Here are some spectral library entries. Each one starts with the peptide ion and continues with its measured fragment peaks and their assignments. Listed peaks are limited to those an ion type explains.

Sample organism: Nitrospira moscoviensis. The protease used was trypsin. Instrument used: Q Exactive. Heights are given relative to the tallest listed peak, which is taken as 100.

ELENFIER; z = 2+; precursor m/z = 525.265
84.045	28	imm E-H2O
86.097	78	imm L/I
102.055	71	a1
120.080	20	imm F
175.118	62	y1
215.138	100	a2
225.122	32	b2-H2O
226.080	15	EN-H2O internal
234.122	5	NF-CO internal
243.132	14	b2
244.091	14	EN internal
262.117	6	NF internal
286.148	7	y2-H2O
287.133	10	y2-NH3
304.160	55	y2
354.163	8	b3-H2O
417.244	38	y3
564.311	35	y4
615.274	6	b5-H2O
661.327	13	y5-NH3
678.354	46	y5
789.387	11	y6-H2O
790.367	14	y6-NH3
807.393	44	y6
Assignment confidence: 99%

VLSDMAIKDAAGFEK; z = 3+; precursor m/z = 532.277
120.081	39	imm F
129.103	83	y1-H2O
130.087	22	y1-NH3
147.113	27	y1
175.088	7	MA-CO internal
185.165	100	a2
203.066	11	SD internal
203.085	9	MA internal
213.160	28	b2
258.146	17	y2-H2O
276.157	12	y2
318.113	9	DMA internal
334.107	33	SDM internal
405.143	30	SDMA internal
480.247	13	y4
551.283	9	y5
590.806	7	y11^2+
622.321	16	y6
691.837	10	y13^2+
737.348	26	y7
865.444	33	y8
978.523	17	y9
1049.564	10	y10
Assignment confidence: 99%

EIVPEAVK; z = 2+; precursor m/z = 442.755
70.065	17	imm P
72.081	100	imm V
84.044	7	imm E-H2O
84.081	14	imm K-NH3
86.096	28	imm L/I
102.055	11	a1
129.102	22	y1-H2O
130.086	9	y1-NH3
147.112	17	y1
197.127	19	VP internal
199.107	3	PE-CO internal
215.138	28	a2
225.122	7	b2-H2O
227.101	8	PE internal
243.132	8	b2
246.180	4	y2
272.159	15	y5^2+
298.138	17	PEA internal
317.216	7	y3
397.205	10	VPEA internal
446.259	4	y4
543.310	25	y5
642.380	5	y6
Assignment confidence: 99%

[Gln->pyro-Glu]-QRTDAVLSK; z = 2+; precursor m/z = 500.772
72.081	32	imm V
84.045	9	a1
84.081	65	imm K-NH3
86.097	100	imm L/I
101.071	11	imm Q
101.107	8	imm K
112.087	12	imm R-NH3
129.102	82	y1-H2O
130.086	47	y1-NH3
147.112	53	y1
215.139	9	y4-NH3^2+
216.133	20	y2-H2O
217.081	32	TD internal
234.144	59	y2
268.139	11	b2
347.229	13	y3
484.213	15	b4
555.250	37	b5
654.318	54	b6
739.410	18	a7
767.402	36	b7
Assignment confidence: 99%

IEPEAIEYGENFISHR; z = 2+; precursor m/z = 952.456
157.133	5	AI-CO internal
175.118	21	y1
185.128	7	AI internal
199.107	25	EP-CO internal
201.086	7	EA internal
209.091	4	EP-H2O internal
215.138	19	a2
227.101	62	EP internal
243.132	17	b2
298.138	100	PEA internal
312.176	9	y2
314.169	6	EAI internal
399.208	26	y3
411.221	20	PEAI internal
427.181	7	EPEA internal
522.253	6	b5-H2O
540.264	23	b5
659.360	7	y5
703.328	4	PEAIEY internal
718.347	4	y12^2+
773.401	15	y6
831.395	14	y14^2+
902.440	8	y7
942.437	4	y8-NH3
959.463	53	y8
1105.497	4	y9-NH3
1122.526	60	y9
1233.558	10	y10-H2O
1251.569	67	y10
1364.654	29	y11
1435.688	23	y12
1564.738	6	y13
1661.783	16	y14
Assignment confidence: 99%